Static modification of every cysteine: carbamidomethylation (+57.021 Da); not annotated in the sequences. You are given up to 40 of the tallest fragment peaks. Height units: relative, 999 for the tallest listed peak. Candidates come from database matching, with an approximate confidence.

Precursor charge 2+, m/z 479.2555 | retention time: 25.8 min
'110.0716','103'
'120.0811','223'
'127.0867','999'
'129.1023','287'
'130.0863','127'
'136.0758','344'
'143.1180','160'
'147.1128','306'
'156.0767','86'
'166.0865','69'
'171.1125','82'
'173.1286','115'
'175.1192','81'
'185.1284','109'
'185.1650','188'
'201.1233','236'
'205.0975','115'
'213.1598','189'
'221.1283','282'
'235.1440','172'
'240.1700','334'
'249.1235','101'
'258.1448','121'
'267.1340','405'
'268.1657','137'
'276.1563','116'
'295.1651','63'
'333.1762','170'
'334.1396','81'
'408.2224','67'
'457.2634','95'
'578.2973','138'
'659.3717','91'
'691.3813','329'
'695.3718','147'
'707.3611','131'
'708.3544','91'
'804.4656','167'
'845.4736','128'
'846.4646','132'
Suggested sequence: VYSSIFGGK
Confidence: fairly confident
Next best: nothing close
Elemental formula: C45H68N10O13
Precursor mass error: -0.3 ppm
Intensity explained: 23%
Bonds covered: 3 of 8
Measured neutral mass: 956.496 Da
Residues the ladder does not order: V1-Y2, S3-I5, F6-G8
Matched peaks:
'110.0716','103' <none>
'120.0811','223' <immonium F>
'127.0867','999' <none>
'129.1023','287' <y1-H2O>
'130.0863','127' <y1-NH3>
'136.0758','344' <immonium Y>
'143.1180','160' <none>
'147.1128','306' <y1>
'156.0767','86' <none>
'166.0865','69' <none>
'171.1125','82' <none>
'173.1286','115' <none>
'175.1192','81' <none>
'185.1284','109' <none>
'185.1650','188' <none>
'201.1233','236' <none>
'205.0975','115' <none>
'213.1598','189' <none>
'221.1283','282' <none>
'235.1440','172' <a2>
'240.1700','334' <none>
'249.1235','101' <none>
'258.1448','121' <none>
'267.1340','405' <none>
'268.1657','137' <none>
'276.1563','116' <none>
'295.1651','63' <none>
'333.1762','170' <none>
'334.1396','81' <none>
'408.2224','67' <y4>
'457.2634','95' <none>
'578.2973','138' <none>
'659.3717','91' <none>
'691.3813','329' <none>
'695.3718','147' <y7>
'707.3611','131' <none>
'708.3544','91' <none>
'804.4656','167' <none>
'845.4736','128' <none>
'846.4646','132' <none>

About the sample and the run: Sampled organism(s): Arabidopsis thaliana. The sample: material: anthers; time: flower stage 12-15; genotype: QQS overexpression (35S:QQS-Flag); extract: anti-FLAG immunoprecipitation. Proteolysis: trypsin. Note that the data were acquired on LTQ with HCD fragmentation.